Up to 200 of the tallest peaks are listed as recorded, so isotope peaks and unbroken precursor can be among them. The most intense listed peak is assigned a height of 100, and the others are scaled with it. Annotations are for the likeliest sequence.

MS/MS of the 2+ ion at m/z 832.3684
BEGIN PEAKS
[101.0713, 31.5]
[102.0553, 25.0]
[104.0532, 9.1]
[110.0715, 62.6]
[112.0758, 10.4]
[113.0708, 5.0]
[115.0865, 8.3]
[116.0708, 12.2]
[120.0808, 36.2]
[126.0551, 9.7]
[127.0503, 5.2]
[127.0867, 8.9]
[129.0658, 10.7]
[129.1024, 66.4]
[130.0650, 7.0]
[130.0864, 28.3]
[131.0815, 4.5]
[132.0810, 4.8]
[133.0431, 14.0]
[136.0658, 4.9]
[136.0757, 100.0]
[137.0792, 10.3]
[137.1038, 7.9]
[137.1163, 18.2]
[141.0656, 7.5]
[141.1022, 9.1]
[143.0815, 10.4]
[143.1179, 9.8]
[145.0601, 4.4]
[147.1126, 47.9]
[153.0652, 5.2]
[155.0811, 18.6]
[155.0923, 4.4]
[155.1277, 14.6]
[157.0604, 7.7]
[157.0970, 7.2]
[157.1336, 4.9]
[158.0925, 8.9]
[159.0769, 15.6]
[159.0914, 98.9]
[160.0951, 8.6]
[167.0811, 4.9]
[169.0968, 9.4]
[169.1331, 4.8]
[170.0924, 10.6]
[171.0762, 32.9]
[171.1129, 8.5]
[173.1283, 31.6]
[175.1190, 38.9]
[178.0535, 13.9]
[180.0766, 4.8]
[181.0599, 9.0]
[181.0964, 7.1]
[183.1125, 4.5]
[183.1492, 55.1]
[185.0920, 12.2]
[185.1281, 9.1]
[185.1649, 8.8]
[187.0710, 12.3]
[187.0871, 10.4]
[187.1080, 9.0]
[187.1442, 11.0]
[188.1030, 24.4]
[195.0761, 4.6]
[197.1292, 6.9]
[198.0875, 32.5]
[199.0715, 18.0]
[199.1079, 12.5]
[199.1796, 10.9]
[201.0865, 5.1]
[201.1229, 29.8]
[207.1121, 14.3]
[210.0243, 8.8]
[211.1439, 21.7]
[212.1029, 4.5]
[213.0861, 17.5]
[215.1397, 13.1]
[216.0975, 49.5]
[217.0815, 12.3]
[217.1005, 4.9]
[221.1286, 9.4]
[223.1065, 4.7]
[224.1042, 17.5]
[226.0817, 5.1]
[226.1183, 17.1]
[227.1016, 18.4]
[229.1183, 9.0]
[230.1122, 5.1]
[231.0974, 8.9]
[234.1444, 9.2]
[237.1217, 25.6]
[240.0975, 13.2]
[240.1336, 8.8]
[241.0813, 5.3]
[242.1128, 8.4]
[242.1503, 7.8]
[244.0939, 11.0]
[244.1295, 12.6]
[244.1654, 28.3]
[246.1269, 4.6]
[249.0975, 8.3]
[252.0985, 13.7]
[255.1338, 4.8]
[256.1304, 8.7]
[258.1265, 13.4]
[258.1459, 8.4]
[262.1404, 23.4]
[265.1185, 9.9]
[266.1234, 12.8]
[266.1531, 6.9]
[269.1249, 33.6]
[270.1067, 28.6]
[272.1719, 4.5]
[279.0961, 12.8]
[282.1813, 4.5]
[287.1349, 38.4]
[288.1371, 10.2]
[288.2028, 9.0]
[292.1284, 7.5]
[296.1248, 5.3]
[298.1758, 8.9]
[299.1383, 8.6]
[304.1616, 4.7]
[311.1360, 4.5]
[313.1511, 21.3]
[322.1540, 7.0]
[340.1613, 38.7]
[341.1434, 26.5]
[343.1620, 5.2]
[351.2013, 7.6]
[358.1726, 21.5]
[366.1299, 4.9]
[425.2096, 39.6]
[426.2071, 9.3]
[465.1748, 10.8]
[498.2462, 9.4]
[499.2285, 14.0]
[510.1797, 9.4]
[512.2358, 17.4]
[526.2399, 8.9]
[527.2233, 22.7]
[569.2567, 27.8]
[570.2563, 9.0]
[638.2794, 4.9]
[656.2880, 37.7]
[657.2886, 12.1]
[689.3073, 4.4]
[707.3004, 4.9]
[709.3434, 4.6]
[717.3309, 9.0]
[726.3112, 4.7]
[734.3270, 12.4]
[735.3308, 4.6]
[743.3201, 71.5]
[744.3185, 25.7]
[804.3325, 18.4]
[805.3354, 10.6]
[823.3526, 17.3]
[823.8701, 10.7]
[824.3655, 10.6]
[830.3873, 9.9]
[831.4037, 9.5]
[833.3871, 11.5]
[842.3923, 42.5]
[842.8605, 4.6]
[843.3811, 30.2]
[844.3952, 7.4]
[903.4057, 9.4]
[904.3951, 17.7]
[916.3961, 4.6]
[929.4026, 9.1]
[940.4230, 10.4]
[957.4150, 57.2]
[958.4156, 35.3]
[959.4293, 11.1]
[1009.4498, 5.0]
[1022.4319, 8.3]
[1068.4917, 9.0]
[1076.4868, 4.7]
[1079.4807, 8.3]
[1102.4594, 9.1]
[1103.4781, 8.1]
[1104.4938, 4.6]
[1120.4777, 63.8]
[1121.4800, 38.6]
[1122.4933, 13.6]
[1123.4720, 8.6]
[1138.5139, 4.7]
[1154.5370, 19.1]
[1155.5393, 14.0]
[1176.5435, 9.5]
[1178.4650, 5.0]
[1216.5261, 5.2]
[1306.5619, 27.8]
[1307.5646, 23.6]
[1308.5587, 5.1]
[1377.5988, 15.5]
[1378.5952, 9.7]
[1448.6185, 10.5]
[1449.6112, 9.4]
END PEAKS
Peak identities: 147.1126 y1 +K | 262.1404 y2 +D | 512.2358 y4 +SY | 569.2567 y5 +G | 656.2880 y6 +S | 743.3201 y7 +S | 842.3923 y8 +V | 957.4150 y9 +D | 1120.4777 y10 +Y | 1306.5619 y11 +W | 1377.5988 y12 +A | 689.3073 y12^2 | 216.0975 b2 +QS | 287.1349 b3 +A | 358.1726 b4 +A | 129.1024 y1-H2O | 130.0864 y1-NH3 | 244.1295 y2-H2O | 638.2794 y6-H2O | 1102.4594 y10-H2O | 198.0875 b2-H2O | 199.0715 b2-NH3 | 269.1249 b3-H2O | 270.1067 b3-NH3 | 340.1613 b4-H2O | 341.1434 b4-NH3 | 526.2399 b5-H2O | 527.2233 b5-NH3 | 804.3325 b7-H2O | 903.4057 b8-H2O | 101.0713 a1 | 188.1030 a2 | 823.3526 precursor-H2O^2 | 115.0865 int AA-CO | 127.0503 int SG-H2O | 131.0815 int SA-CO | 141.0656 int SA-H2O | 143.0815 int AA | 145.0601 int SG | 159.0769 int SA | 169.0968 int VS-H2O | 187.1080 int VS | 212.1029 int SAA-H2O | 230.1122 int SAA | 279.0961 int YD | 366.1299 int SYD | 465.1748 int WYD | 136.0757 imm. Y | 159.0914 imm. W | 137.0792 imm. Y M+1 | 160.0951 imm. W M+1 | 217.1005 b2 M+1 | 288.1371 b3 M+1 | 570.2563 y5 M+1 | 657.2886 y6 M+1 | 744.3185 y7 M+1 | 805.3354 b7-H2O M+1 | 958.4156 y9 M+1 | 1121.4800 y10 M+1 | 1122.4933 y10 M+2 | 1307.5646 y11 M+1 | 1308.5587 y11 M+2 | 1378.5952 y12 M+1
Candidate: QSAAWYDVSSGSYDK
Estimated confidence: very strong
Runners-up: none
Modifications: none
Elemental formula: C73H102N18O27
Calculated mass: 1662.7162 Da
Mass error: +3.6 ppm
Cleavages seen: 12 of 14
Species: Homo sapiens
Order not fixed by the main ion series: Q1-S2, S12-Y13

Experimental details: This sample is of Homo sapiens origin. Sample conditions: material: breast tumour tissue (FFPE) spiked with super-SILAC mix. Fragmentation = HCD.